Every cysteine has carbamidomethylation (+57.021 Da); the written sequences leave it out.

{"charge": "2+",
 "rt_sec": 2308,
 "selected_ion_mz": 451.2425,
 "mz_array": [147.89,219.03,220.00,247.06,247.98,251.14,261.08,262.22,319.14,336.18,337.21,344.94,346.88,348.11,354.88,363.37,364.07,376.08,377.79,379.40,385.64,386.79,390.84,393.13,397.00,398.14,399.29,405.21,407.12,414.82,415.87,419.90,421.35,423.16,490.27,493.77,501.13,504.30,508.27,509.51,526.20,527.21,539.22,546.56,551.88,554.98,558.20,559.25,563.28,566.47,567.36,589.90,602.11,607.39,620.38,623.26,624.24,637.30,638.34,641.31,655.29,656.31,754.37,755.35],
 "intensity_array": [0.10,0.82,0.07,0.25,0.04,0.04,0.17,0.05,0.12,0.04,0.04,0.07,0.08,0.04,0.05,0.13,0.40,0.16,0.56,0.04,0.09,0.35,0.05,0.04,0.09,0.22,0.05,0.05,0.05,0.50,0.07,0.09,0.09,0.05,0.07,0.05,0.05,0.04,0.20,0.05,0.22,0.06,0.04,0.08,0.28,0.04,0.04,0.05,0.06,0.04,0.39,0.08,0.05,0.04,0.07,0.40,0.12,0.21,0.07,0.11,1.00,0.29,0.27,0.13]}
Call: FVEKHLE
Estimated confidence: near certain, 99%
Mods: none
Chemical formula: C42H64N10O12
Calculated mass: 900.4705 Da
Bonds covered: 5 of 6
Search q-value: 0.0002
Protein's organism: Schizosaccharomyces pombe
Neutral mass: 900.470 Da
Stretches of unproven order: F1-V2
Assigned peaks: 655.29 y5, 219.03 a2, 377.79 y6^2 or b6^2, 623.26 b5-18, 656.31 y5 M+1, 754.37 y6 or b6, 247.06 b2, 526.20 y4, 398.14 y3, 637.30 y5-18, 508.27 y4-18, 261.08 y2, 376.08 b3, 641.31 b5, 147.89 y1, 527.21 y4 M+1, 399.29 y3 M+1, 504.30 b4

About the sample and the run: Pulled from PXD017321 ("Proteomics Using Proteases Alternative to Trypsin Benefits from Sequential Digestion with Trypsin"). Sample species: Schizosaccharomyces pombe OY26. Conditions of this sample: strain: oy26; material: whole cell lysate; extract: in-gel digest with GluC. Digestion was done with Glu-C. Mass spectrometer: LTQ Orbitrap Elite. Fragmentation method: CID. Low-resolution MS/MS; allow 0.5 m/z on fragment masses.